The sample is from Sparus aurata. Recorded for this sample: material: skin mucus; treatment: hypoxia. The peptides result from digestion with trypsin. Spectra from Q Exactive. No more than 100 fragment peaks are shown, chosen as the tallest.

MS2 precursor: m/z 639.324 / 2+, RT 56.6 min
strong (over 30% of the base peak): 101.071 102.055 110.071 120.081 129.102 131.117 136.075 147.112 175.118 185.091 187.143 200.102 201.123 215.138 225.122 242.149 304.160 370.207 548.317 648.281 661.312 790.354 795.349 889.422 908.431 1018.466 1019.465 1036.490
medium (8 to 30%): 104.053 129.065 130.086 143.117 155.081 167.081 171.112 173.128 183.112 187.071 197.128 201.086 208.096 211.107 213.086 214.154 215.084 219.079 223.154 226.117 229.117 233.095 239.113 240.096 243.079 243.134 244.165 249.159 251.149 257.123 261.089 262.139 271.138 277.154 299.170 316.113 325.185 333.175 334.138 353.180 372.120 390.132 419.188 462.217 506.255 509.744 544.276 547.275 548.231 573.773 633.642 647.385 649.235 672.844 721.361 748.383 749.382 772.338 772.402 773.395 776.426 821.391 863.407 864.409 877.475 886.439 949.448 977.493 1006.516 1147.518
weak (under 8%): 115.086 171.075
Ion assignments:
Imm-Q 101.071
Imm-E 102.055
Imm-F 120.081
y1-H2O+ 129.102
y1-NH3+ 130.086
y1+ 147.112
a2+ 214.154
b2-NH3+ 225.122
b2+ 242.149
y2+ 262.139
int(GEE) 316.113
y3+ 333.175
int(FGE) 334.138
b3-NH3+ 353.180
b3+ 370.207
y4+ 462.217
y9-H2O++ 509.744
y10-H2O++ 573.773
y6+ 648.281
y7+ 795.349
y8+ 908.431
y9-NH3+ 1019.465
y9+ 1036.490
y10-NH3+ 1147.518
Rank 1: IQQIFGEEADK
How sure: 0.99
Modifications: none
Elemental formula: C56H88N14O20
Calculated mass: 1276.6299 Da
Intensity explained: 37%
Bonds covered: 8 of 10
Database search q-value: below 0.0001
Observed mass: 1276.633 Da
Order not fixed by the main ion series: I1-Q2, G6-E7
Probably mixed in: EMEVELEDER [z=2] - y1+ 175.118, b2+ 261.089, y2+ 304.160, b3+ 390.132, y3+ 419.188, y4+ 548.231, y5+ 661.312, y6+ 790.354, y7+ 889.422, y8+ 1018.466